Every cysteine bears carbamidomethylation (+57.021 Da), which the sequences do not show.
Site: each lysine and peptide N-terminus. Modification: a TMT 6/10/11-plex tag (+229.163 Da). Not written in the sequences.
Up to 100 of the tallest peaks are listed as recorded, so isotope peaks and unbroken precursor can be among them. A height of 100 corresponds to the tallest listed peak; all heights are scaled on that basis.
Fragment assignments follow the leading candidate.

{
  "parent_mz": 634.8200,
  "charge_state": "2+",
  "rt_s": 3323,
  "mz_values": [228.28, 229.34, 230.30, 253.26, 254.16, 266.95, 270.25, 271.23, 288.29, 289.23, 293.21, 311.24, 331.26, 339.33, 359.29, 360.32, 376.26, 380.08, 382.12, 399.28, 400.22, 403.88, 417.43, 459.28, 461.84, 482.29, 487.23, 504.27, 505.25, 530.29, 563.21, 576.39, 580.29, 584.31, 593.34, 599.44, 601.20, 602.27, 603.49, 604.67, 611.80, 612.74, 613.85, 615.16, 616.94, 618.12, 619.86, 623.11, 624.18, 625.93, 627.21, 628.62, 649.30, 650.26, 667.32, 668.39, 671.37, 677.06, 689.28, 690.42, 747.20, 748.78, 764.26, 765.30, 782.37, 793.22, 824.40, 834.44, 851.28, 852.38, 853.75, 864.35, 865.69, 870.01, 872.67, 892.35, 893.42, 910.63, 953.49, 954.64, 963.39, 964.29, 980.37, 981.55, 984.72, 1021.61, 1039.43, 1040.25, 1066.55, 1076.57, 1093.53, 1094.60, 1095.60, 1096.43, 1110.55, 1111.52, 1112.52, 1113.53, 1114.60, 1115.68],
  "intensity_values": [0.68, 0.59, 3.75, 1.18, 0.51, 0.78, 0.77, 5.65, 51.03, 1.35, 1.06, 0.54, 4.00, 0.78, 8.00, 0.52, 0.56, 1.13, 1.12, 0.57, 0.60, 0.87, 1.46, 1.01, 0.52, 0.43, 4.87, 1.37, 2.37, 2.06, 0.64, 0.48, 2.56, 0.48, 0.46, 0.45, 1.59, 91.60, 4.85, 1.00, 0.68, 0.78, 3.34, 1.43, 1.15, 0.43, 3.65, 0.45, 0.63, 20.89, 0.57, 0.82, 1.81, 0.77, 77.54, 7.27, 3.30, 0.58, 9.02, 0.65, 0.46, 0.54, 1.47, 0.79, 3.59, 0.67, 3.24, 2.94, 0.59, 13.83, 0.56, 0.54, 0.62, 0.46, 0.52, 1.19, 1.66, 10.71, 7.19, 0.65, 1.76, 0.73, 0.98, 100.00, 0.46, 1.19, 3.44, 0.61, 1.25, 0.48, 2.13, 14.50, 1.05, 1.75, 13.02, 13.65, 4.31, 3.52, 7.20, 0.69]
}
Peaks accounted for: y2 +LR at 288.29; y4 +YE at 580.29; y5 +S at 667.32; y6 +D at 782.37; y7 +Q at 910.63; b1 +E at 359.29; b2 +Q at 487.23; b3 +D at 602.27; b4 +S at 689.28; b5 +Y at 852.38; b6 +E at 981.55; b7 +L at 1094.60; y2-NH3 at 271.23; b4-H2O at 671.37; b5-H2O at 834.44; a1 at 331.26; a5 at 824.40; a6 at 953.49; parent-H2O²⁺ at 625.93; b1 iso1 at 360.32; y5 iso1 at 668.39; b4 iso1 at 690.42; b7 iso1 at 1095.60
Ranked matches:
* EQDSYELR [99%]
Modified residues: only the fixed ones
Formula: C51[13C]4H86N13[15N]O20
Calculated monoisotopic mass: 1267.6247 Da
Mass error: +0.6 ppm
Cleavages seen: 7 of 7
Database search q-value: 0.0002
Protein match: Dolichyl-diphosphooligosaccharide--protein glycosyltransferase subunit 1 (PAPYR_1777, A0ABQ8UTC9)
Taxon: Paratrimastix pyriformis
Order not fixed by the main ion series: none

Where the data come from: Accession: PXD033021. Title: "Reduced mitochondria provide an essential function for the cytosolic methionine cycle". The analysed material came from Paratrimastix pyriformis. Recorded for this sample: material: cells; tmt channels: differential centrifugation subcellular fractions (LOPIT). The protease used was trypsin. Instrument: Orbitrap Fusion (fragmentation by CID). Expect fragment mass errors of up to 0.5 m/z.